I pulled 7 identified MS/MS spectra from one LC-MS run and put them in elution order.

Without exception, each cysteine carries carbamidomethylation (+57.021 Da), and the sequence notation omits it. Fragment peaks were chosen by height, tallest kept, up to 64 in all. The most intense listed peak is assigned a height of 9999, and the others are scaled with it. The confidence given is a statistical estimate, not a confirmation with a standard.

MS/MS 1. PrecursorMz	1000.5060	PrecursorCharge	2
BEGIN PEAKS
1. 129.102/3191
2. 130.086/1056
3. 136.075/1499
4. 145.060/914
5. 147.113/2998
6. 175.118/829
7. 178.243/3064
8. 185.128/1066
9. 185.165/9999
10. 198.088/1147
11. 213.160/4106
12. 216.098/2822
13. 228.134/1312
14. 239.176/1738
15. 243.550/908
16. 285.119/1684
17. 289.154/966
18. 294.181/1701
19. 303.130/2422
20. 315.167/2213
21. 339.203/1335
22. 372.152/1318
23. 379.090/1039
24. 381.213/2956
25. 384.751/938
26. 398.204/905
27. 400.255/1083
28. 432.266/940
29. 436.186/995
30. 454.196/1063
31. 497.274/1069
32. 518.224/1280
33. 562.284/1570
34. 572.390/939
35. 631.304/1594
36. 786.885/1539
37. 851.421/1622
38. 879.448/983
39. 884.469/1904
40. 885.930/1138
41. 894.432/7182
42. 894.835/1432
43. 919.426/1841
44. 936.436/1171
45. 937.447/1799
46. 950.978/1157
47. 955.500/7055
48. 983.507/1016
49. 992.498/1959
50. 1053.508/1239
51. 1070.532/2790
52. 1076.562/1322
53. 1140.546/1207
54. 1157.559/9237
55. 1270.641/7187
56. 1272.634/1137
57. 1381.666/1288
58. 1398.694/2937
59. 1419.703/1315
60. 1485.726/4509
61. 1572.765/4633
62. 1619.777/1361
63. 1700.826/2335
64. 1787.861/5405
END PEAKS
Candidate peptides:
1. VISGASSQLSDAFRAESFK: 99%
Peaks accounted for:
BEGIN PEAKS
1. 129.102/3191 "y1-H2O"
2. 130.086/1056 "y1-NH3"
3. 136.075/1499 "?"
4. 145.060/914 "int(SG)"
5. 147.113/2998 "y1"
6. 175.118/829 "?"
7. 178.243/3064 "?"
8. 185.128/1066 "?"
9. 185.165/9999 "a2"
10. 198.088/1147 "int(SQ-H2O)"
11. 213.160/4106 "b2"
12. 216.098/2822 "int(SQ)"
13. 228.134/1312 "?"
14. 239.176/1738 "?"
15. 243.550/908 "?"
16. 285.119/1684 "int(SSQ-H2O)"
17. 289.154/966 "?"
18. 294.181/1701 "y2"
19. 303.130/2422 "int(SSQ)"
20. 315.167/2213 "?"
21. 339.203/1335 "b4-H2O"
22. 372.152/1318 "?"
23. 379.090/1039 "?"
24. 381.213/2956 "y3"
25. 384.751/938 "?"
26. 398.204/905 "?"
27. 400.255/1083 "?"
28. 432.266/940 "?"
29. 436.186/995 "?"
30. 454.196/1063 "?"
31. 497.274/1069 "b6-H2O"
32. 518.224/1280 "?"
33. 562.284/1570 "?"
34. 572.390/939 "?"
35. 631.304/1594 "?"
36. 786.885/1539 "y14^2+"
37. 851.421/1622 "?"
38. 879.448/983 "?"
39. 884.469/1904 "y7"
40. 885.930/1138 "?"
41. 894.432/7182 "y17^2+"
42. 894.835/1432 "?"
43. 919.426/1841 "?"
44. 936.436/1171 "?"
45. 937.447/1799 "?"
46. 950.978/1157 "y18^2+"
47. 955.500/7055 "y8"
48. 983.507/1016 "?"
49. 992.498/1959 "?"
50. 1053.508/1239 "y9-NH3"
51. 1070.532/2790 "y9"
52. 1076.562/1322 "?"
53. 1140.546/1207 "?"
54. 1157.559/9237 "y10"
55. 1270.641/7187 "y11"
56. 1272.634/1137 "?"
57. 1381.666/1288 "y12-NH3"
58. 1398.694/2937 "y12"
59. 1419.703/1315 "?"
60. 1485.726/4509 "y13"
61. 1572.765/4633 "y14"
62. 1619.777/1361 "?"
63. 1700.826/2335 "y16"
64. 1787.861/5405 "y17"
END PEAKS

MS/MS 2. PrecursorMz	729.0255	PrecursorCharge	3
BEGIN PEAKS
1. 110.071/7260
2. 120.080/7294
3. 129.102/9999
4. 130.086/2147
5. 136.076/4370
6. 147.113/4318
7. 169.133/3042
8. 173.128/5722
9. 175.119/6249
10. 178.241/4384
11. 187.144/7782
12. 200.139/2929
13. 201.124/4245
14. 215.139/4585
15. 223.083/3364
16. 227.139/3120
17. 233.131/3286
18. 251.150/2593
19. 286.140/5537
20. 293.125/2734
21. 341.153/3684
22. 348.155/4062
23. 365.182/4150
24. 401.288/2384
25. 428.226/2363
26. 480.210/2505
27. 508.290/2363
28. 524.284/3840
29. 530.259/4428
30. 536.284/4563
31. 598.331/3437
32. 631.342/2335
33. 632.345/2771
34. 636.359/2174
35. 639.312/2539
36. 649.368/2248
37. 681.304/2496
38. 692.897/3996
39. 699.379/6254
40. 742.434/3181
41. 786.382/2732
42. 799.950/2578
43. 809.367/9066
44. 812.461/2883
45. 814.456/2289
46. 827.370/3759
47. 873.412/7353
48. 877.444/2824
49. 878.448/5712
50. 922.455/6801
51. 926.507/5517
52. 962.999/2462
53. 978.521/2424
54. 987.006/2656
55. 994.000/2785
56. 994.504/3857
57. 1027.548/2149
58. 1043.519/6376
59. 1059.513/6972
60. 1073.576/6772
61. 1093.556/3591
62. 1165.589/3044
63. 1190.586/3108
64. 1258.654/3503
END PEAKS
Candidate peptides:
1. M[+15.9949]IKDSFKEFGISFDVYSR: 90%
Peaks accounted for:
BEGIN PEAKS
1. 110.071/7260 "?"
2. 120.080/7294 "imm. F"
3. 129.102/9999 "?"
4. 130.086/2147 "?"
5. 136.076/4370 "imm. Y"
6. 147.113/4318 "?"
7. 169.133/3042 "?"
8. 173.128/5722 "?"
9. 175.119/6249 "y1"
10. 178.241/4384 "?"
11. 187.144/7782 "?"
12. 200.139/2929 "?"
13. 201.124/4245 "?"
14. 215.139/4585 "?"
15. 223.083/3364 "?"
16. 227.139/3120 "?"
17. 233.131/3286 "a2"
18. 251.150/2593 "?"
19. 286.140/5537 "?"
20. 293.125/2734 "?"
21. 341.153/3684 "?"
22. 348.155/4062 "?"
23. 365.182/4150 "?"
24. 401.288/2384 "?"
25. 428.226/2363 "?"
26. 480.210/2505 "?"
27. 508.290/2363 "?"
28. 524.284/3840 "y4"
29. 530.259/4428 "?"
30. 536.284/4563 "?"
31. 598.331/3437 "?"
32. 631.342/2335 "?"
33. 632.345/2771 "?"
34. 636.359/2174 "?"
35. 639.312/2539 "y5"
36. 649.368/2248 "?"
37. 681.304/2496 "?"
38. 692.897/3996 "?"
39. 699.379/6254 "?"
40. 742.434/3181 "?"
41. 786.382/2732 "y6"
42. 799.950/2578 "?"
43. 809.367/9066 "?"
44. 812.461/2883 "?"
45. 814.456/2289 "?"
46. 827.370/3759 "?"
47. 873.412/7353 "y7"
48. 877.444/2824 "?"
49. 878.448/5712 "?"
50. 922.455/6801 "?"
51. 926.507/5517 "?"
52. 962.999/2462 "?"
53. 978.521/2424 "?"
54. 987.006/2656 "?"
55. 994.000/2785 "?"
56. 994.504/3857 "?"
57. 1027.548/2149 "?"
58. 1043.519/6376 "y9"
59. 1059.513/6972 "?"
60. 1073.576/6772 "?"
61. 1093.556/3591 "?"
62. 1165.589/3044 "?"
63. 1190.586/3108 "y10"
64. 1258.654/3503 "?"
END PEAKS

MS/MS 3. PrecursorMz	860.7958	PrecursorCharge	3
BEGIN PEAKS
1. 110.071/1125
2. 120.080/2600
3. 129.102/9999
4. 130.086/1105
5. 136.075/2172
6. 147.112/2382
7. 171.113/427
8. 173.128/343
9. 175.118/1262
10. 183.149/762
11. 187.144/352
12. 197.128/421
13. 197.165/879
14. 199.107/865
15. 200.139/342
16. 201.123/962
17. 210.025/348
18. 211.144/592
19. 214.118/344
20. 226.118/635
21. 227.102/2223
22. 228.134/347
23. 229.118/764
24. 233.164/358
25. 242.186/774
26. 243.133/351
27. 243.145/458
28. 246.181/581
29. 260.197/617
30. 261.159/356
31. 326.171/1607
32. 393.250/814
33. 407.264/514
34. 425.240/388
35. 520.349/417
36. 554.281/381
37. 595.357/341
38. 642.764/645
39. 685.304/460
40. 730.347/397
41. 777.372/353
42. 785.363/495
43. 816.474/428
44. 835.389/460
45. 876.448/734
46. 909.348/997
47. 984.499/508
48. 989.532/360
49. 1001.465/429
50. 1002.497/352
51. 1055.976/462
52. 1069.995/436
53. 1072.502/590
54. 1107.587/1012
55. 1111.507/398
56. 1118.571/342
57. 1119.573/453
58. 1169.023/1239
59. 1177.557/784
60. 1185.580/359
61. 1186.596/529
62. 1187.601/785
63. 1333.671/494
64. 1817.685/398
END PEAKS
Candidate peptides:
1. KVAEGYEVLEINKGGWTEAIFVK: 90%
Peaks accounted for:
BEGIN PEAKS
1. 110.071/1125 "?"
2. 120.080/2600 "imm. F"
3. 129.102/9999 "y1-H2O"
4. 130.086/1105 "y1-NH3"
5. 136.075/2172 "imm. Y"
6. 147.112/2382 "y1"
7. 171.113/427 "?"
8. 173.128/343 "?"
9. 175.118/1262 "?"
10. 183.149/762 "?"
11. 187.144/352 "?"
12. 197.128/421 "y3^2+"
13. 197.165/879 "?"
14. 199.107/865 "?"
15. 200.139/342 "?"
16. 201.123/962 "?"
17. 210.025/348 "?"
18. 211.144/592 "b2-NH3"
19. 214.118/344 "?"
20. 226.118/635 "?"
21. 227.102/2223 "?"
22. 228.134/347 "?"
23. 229.118/764 "?"
24. 233.164/358 "?"
25. 242.186/774 "?"
26. 243.133/351 "?"
27. 243.145/458 "int(KGG)"
28. 246.181/581 "y2"
29. 260.197/617 "?"
30. 261.159/356 "?"
31. 326.171/1607 "?"
32. 393.250/814 "y3"
33. 407.264/514 "?"
34. 425.240/388 "?"
35. 520.349/417 "?"
36. 554.281/381 "?"
37. 595.357/341 "?"
38. 642.764/645 "?"
39. 685.304/460 "?"
40. 730.347/397 "?"
41. 777.372/353 "b7"
42. 785.363/495 "?"
43. 816.474/428 "?"
44. 835.389/460 "?"
45. 876.448/734 "b8"
46. 909.348/997 "?"
47. 984.499/508 "?"
48. 989.532/360 "b9"
49. 1001.465/429 "?"
50. 1002.497/352 "b18^2+"
51. 1055.976/462 "?"
52. 1069.995/436 "?"
53. 1072.502/590 "?"
54. 1107.587/1012 "y10"
55. 1111.507/398 "?"
56. 1118.571/342 "b10"
57. 1119.573/453 "b10 isotope"
58. 1169.023/1239 "?"
59. 1177.557/784 "?"
60. 1185.580/359 "?"
61. 1186.596/529 "?"
62. 1187.601/785 "?"
63. 1333.671/494 "?"
64. 1817.685/398 "?"
END PEAKS

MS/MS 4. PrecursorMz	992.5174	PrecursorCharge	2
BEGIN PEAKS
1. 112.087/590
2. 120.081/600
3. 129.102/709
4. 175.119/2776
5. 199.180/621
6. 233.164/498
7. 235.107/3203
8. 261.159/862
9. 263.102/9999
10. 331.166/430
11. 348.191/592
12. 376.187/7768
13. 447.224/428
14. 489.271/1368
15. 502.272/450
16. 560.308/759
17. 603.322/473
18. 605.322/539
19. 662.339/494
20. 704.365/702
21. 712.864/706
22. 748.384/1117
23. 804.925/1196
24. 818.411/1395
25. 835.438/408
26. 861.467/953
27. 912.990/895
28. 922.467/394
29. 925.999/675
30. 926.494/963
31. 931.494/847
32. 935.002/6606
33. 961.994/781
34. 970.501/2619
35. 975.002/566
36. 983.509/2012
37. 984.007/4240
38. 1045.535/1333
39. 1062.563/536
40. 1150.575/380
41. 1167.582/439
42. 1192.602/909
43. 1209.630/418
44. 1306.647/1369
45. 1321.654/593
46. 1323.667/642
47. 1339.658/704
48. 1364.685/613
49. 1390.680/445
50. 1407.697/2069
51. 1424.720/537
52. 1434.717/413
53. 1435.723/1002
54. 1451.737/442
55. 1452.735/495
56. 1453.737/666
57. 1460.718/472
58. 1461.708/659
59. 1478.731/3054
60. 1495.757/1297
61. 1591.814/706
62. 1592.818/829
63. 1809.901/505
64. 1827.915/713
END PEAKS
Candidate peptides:
1. DFLIATNFNLNTTSTRR: 99%
Peaks accounted for:
BEGIN PEAKS
1. 112.087/590 "imm. R-NH3"
2. 120.081/600 "imm. F"
3. 129.102/709 "?"
4. 175.119/2776 "y1"
5. 199.180/621 "?"
6. 233.164/498 "int(FL-CO)"
7. 235.107/3203 "a2"
8. 261.159/862 "int(FL)"
9. 263.102/9999 "b2"
10. 331.166/430 "?"
11. 348.191/592 "a3"
12. 376.187/7768 "b3"
13. 447.224/428 "?"
14. 489.271/1368 "b4"
15. 502.272/450 "y4-NH3"
16. 560.308/759 "b5"
17. 603.322/473 "y5-NH3"
18. 605.322/539 "y10^2+"
19. 662.339/494 "y11^2+"
20. 704.365/702 "y6-NH3"
21. 712.864/706 "y12^2+"
22. 748.384/1117 "y13^2+"
23. 804.925/1196 "y14^2+"
24. 818.411/1395 "y7-NH3"
25. 835.438/408 "y7"
26. 861.467/953 "y15^2+"
27. 912.990/895 "?"
28. 922.467/394 "b8"
29. 925.999/675 "y16-H2O^2+"
30. 926.494/963 "y16-NH3^2+"
31. 931.494/847 "y8-NH3"
32. 935.002/6606 "y16^2+"
33. 961.994/781 "?"
34. 970.501/2619 "?"
35. 975.002/566 "?"
36. 983.509/2012 "precursor-H2O^2+"
37. 984.007/4240 "precursor-NH3^2+"
38. 1045.535/1333 "y9-NH3"
39. 1062.563/536 "y9"
40. 1150.575/380 "?"
41. 1167.582/439 "?"
42. 1192.602/909 "y10-NH3"
43. 1209.630/418 "y10"
44. 1306.647/1369 "y11-NH3"
45. 1321.654/593 "?"
46. 1323.667/642 "y11"
47. 1339.658/704 "?"
48. 1364.685/613 "b12"
49. 1390.680/445 "?"
50. 1407.697/2069 "y12-NH3"
51. 1424.720/537 "y12"
52. 1434.717/413 "?"
53. 1435.723/1002 "?"
54. 1451.737/442 "?"
55. 1452.735/495 "?"
56. 1453.737/666 "?"
57. 1460.718/472 "?"
58. 1461.708/659 "?"
59. 1478.731/3054 "y13-NH3"
60. 1495.757/1297 "y13"
61. 1591.814/706 "y14-NH3"
62. 1592.818/829 "y14-NH3 isotope"
63. 1809.901/505 "b16"
64. 1827.915/713 "?"
END PEAKS

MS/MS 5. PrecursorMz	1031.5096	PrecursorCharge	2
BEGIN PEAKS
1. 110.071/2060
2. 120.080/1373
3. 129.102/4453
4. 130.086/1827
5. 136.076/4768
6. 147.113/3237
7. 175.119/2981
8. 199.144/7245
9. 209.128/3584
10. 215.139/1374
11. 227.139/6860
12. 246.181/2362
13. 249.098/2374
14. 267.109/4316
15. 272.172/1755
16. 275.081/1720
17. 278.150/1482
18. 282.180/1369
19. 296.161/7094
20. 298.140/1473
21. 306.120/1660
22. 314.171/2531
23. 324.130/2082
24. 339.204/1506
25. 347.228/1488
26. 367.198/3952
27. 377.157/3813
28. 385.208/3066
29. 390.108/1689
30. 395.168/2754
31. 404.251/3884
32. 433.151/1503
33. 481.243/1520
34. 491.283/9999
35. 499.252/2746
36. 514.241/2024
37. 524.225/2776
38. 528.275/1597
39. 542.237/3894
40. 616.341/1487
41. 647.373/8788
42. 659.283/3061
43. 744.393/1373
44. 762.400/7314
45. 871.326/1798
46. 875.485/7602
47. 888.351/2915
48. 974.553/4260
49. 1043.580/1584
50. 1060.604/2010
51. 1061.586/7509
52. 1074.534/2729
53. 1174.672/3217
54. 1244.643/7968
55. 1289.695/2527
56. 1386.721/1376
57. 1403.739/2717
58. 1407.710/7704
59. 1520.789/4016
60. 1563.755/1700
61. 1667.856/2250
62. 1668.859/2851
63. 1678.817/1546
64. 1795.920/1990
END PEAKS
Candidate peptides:
1. EHGAFIYGICNAIGSSIPR: 99%
Peaks accounted for:
BEGIN PEAKS
1. 110.071/2060 "imm. H"
2. 120.080/1373 "imm. F"
3. 129.102/4453 "?"
4. 130.086/1827 "?"
5. 136.076/4768 "imm. Y"
6. 147.113/3237 "?"
7. 175.119/2981 "y1"
8. 199.144/7245 "?"
9. 209.128/3584 "?"
10. 215.139/1374 "?"
11. 227.139/6860 "?"
12. 246.181/2362 "?"
13. 249.098/2374 "b2-H2O"
14. 267.109/4316 "b2"
15. 272.172/1755 "y2"
16. 275.081/1720 "?"
17. 278.150/1482 "?"
18. 282.180/1369 "?"
19. 296.161/7094 "?"
20. 298.140/1473 "?"
21. 306.120/1660 "b3-H2O"
22. 314.171/2531 "?"
23. 324.130/2082 "b3"
24. 339.204/1506 "?"
25. 347.228/1488 "?"
26. 367.198/3952 "?"
27. 377.157/3813 "b4-H2O"
28. 385.208/3066 "int(SSIP)"
29. 390.108/1689 "?"
30. 395.168/2754 "b4"
31. 404.251/3884 "?"
32. 433.151/1503 "?"
33. 481.243/1520 "int(FIYG)"
34. 491.283/9999 "?"
35. 499.252/2746 "?"
36. 514.241/2024 "a5"
37. 524.225/2776 "b5-H2O"
38. 528.275/1597 "?"
39. 542.237/3894 "b5"
40. 616.341/1487 "y6"
41. 647.373/8788 "?"
42. 659.283/3061 "?"
43. 744.393/1373 "?"
44. 762.400/7314 "?"
45. 871.326/1798 "?"
46. 875.485/7602 "?"
47. 888.351/2915 "?"
48. 974.553/4260 "?"
49. 1043.580/1584 "?"
50. 1060.604/2010 "?"
51. 1061.586/7509 "?"
52. 1074.534/2729 "y10"
53. 1174.672/3217 "?"
54. 1244.643/7968 "y12"
55. 1289.695/2527 "?"
56. 1386.721/1376 "?"
57. 1403.739/2717 "?"
58. 1407.710/7704 "y13"
59. 1520.789/4016 "y14"
60. 1563.755/1700 "?"
61. 1667.856/2250 "y15"
62. 1668.859/2851 "y15 isotope"
63. 1678.817/1546 "?"
64. 1795.920/1990 "y17"
END PEAKS

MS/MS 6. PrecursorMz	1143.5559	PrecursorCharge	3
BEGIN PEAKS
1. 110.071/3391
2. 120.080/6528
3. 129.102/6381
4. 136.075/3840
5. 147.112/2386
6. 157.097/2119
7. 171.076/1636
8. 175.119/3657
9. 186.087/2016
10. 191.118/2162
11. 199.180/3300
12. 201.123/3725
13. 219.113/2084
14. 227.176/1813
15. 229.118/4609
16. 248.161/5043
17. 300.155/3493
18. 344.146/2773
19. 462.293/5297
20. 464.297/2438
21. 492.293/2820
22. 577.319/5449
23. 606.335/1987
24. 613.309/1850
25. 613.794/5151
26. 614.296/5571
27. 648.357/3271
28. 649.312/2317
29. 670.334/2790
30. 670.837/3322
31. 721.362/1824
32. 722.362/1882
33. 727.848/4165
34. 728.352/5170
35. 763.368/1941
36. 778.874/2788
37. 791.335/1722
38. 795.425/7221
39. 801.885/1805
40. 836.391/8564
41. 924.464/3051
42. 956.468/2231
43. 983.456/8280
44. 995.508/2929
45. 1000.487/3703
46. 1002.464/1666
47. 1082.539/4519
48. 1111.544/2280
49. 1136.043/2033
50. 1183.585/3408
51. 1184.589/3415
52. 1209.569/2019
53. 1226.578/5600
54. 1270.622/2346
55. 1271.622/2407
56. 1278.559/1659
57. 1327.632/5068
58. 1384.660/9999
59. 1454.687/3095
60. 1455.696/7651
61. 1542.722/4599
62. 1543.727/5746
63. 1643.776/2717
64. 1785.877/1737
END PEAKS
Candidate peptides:
1. LLQHNDDFKDIDIAFTSAGGSTSAEFADTITK: 99%
Peaks accounted for:
BEGIN PEAKS
1. 110.071/3391 "imm. H"
2. 120.080/6528 "imm. F"
3. 129.102/6381 "y1-H2O"
4. 136.075/3840 "?"
5. 147.112/2386 "y1"
6. 157.097/2119 "?"
7. 171.076/1636 "?"
8. 175.119/3657 "?"
9. 186.087/2016 "int(AGG)"
10. 191.118/2162 "int(AF-CO)"
11. 199.180/3300 "a2"
12. 201.123/3725 "int(DI-CO)"
13. 219.113/2084 "int(AF)"
14. 227.176/1813 "b2"
15. 229.118/4609 "int(DI)"
16. 248.161/5043 "y2"
17. 300.155/3493 "int(DIA)"
18. 344.146/2773 "int(DID)"
19. 462.293/5297 "y4"
20. 464.297/2438 "a4"
21. 492.293/2820 "b4"
22. 577.319/5449 "y5"
23. 606.335/1987 "b5"
24. 613.309/1850 "?"
25. 613.794/5151 "b10^2+"
26. 614.296/5571 "b10^2+ isotope"
27. 648.357/3271 "y6"
28. 649.312/2317 "?"
29. 670.334/2790 "b11^2+"
30. 670.837/3322 "b11^2+ isotope"
31. 721.362/1824 "b6"
32. 722.362/1882 "?"
33. 727.848/4165 "b12^2+"
34. 728.352/5170 "y15^2+"
35. 763.368/1941 "?"
36. 778.874/2788 "?"
37. 791.335/1722 "?"
38. 795.425/7221 "y7"
39. 801.885/1805 "?"
40. 836.391/8564 "b7"
41. 924.464/3051 "y8"
42. 956.468/2231 "?"
43. 983.456/8280 "b8"
44. 995.508/2929 "y9"
45. 1000.487/3703 "?"
46. 1002.464/1666 "?"
47. 1082.539/4519 "y10"
48. 1111.544/2280 "b9"
49. 1136.043/2033 "?"
50. 1183.585/3408 "y11"
51. 1184.589/3415 "y11 isotope"
52. 1209.569/2019 "?"
53. 1226.578/5600 "b10"
54. 1270.622/2346 "y12"
55. 1271.622/2407 "y12 isotope"
56. 1278.559/1659 "?"
57. 1327.632/5068 "y13"
58. 1384.660/9999 "y14"
59. 1454.687/3095 "b12"
60. 1455.696/7651 "y15"
61. 1542.722/4599 "y16"
62. 1543.727/5746 "y16 isotope"
63. 1643.776/2717 "y17"
64. 1785.877/1737 "b15"
END PEAKS

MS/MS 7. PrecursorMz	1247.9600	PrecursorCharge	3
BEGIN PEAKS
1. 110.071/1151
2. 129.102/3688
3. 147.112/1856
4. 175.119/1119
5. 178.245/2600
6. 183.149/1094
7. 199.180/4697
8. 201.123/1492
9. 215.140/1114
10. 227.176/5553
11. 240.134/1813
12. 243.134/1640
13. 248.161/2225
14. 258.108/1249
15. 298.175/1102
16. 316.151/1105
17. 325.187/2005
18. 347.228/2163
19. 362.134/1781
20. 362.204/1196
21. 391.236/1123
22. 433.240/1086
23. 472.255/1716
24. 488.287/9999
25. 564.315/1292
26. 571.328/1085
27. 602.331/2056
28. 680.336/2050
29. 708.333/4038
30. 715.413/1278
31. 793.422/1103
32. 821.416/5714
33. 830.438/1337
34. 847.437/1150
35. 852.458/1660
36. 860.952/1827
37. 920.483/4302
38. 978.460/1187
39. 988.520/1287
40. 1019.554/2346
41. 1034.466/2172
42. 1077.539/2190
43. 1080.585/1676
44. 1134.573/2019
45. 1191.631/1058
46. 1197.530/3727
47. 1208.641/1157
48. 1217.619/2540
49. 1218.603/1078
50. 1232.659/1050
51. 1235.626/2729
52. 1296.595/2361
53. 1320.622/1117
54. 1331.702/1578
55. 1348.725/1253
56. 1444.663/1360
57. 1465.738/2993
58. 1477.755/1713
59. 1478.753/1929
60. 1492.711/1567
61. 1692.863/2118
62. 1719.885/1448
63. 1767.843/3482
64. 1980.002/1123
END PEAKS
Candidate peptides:
1. GAEELAHLVVDTIEKNPSAPLNFVYDENDDVVTK: 99%
Peaks accounted for:
BEGIN PEAKS
1. 110.071/1151 "imm. H"
2. 129.102/3688 "y1-H2O"
3. 147.112/1856 "y1"
4. 175.119/1119 "?"
5. 178.245/2600 "?"
6. 183.149/1094 "?"
7. 199.180/4697 "?"
8. 201.123/1492 "?"
9. 215.140/1114 "y4-NH3^2+"
10. 227.176/5553 "?"
11. 240.134/1813 "?"
12. 243.134/1640 "?"
13. 248.161/2225 "y2"
14. 258.108/1249 "b3"
15. 298.175/1102 "?"
16. 316.151/1105 "int(VDT)"
17. 325.187/2005 "int(PLN)"
18. 347.228/2163 "y3"
19. 362.134/1781 "?"
20. 362.204/1196 "?"
21. 391.236/1123 "?"
22. 433.240/1086 "?"
23. 472.255/1716 "int(PLNF)"
24. 488.287/9999 "?"
25. 564.315/1292 "?"
26. 571.328/1085 "int(PLNFV)"
27. 602.331/2056 "?"
28. 680.336/2050 "a7"
29. 708.333/4038 "b7"
30. 715.413/1278 "?"
31. 793.422/1103 "a8"
32. 821.416/5714 "b8"
33. 830.438/1337 "?"
34. 847.437/1150 "?"
35. 852.458/1660 "?"
36. 860.952/1827 "?"
37. 920.483/4302 "b9"
38. 978.460/1187 "?"
39. 988.520/1287 "?"
40. 1019.554/2346 "b10"
41. 1034.466/2172 "y9"
42. 1077.539/2190 "?"
43. 1080.585/1676 "?"
44. 1134.573/2019 "b11"
45. 1191.631/1058 "?"
46. 1197.530/3727 "y10"
47. 1208.641/1157 "?"
48. 1217.619/2540 "b12-H2O"
49. 1218.603/1078 "?"
50. 1232.659/1050 "?"
51. 1235.626/2729 "b12"
52. 1296.595/2361 "y11"
53. 1320.622/1117 "?"
54. 1331.702/1578 "?"
55. 1348.725/1253 "?"
56. 1444.663/1360 "?"
57. 1465.738/2993 "?"
58. 1477.755/1713 "b14"
59. 1478.753/1929 "b14 isotope"
60. 1492.711/1567 "?"
61. 1692.863/2118 "?"
62. 1719.885/1448 "b16"
63. 1767.843/3482 "y15"
64. 1980.002/1123 "?"
END PEAKS

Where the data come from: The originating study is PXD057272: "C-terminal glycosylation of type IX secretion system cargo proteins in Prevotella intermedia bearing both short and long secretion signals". Species: Prevotella intermedia ATCC 25611 = DSM 20706. Sample details: strain: ATCC 25611; medium: brain-heart infusion and tryptic soy broth with hemin, vitamin K and cysteine; time: 24 h growth. The peptides result from digestion with trypsin. The mass spectrometer used for acquisition was Orbitrap Fusion Lumos.